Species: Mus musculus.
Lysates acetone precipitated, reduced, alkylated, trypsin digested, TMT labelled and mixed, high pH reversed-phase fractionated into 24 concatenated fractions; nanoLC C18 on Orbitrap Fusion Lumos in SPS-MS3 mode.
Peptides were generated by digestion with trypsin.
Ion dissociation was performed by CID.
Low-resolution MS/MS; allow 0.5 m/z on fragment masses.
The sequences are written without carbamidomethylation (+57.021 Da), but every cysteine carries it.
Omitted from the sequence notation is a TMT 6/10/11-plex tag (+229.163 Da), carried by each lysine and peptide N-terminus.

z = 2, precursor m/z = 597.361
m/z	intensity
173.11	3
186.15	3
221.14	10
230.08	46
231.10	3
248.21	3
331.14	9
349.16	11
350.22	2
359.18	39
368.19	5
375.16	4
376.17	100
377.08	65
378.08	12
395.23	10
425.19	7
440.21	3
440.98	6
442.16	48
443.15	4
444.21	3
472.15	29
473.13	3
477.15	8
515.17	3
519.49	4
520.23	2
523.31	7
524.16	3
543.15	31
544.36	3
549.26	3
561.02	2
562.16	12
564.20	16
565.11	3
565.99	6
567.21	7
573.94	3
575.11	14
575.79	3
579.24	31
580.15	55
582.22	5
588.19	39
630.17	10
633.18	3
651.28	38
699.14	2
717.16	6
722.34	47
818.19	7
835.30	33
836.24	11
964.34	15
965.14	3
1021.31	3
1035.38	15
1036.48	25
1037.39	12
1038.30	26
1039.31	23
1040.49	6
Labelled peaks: 331.14 = a1, 359.18 = b1, 376.17 = y1, 472.15 = b2, 473.13 = b2 M+1, 477.15 = y2, 515.17 = a3, 543.15 = b3, 564.20 = y3, 565.11 = y3 M+1, 588.19 = p-H2O++, 630.17 = b4, 633.18 = y4-H2O, 651.28 = y4, 717.16 = b5, 722.34 = y5, 835.30 = y6, 836.24 = y6 M+1
Peptide: ELASSTK
Match confidence: confident, 99%
Calculated mass: 1192.7069 Da; Matched intensity: 44%; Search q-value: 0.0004; Source protein: Neurobeachin (Nbea, Q9EPN1); Neutral mass: 1192.707 Da; Residues the ladder does not order: none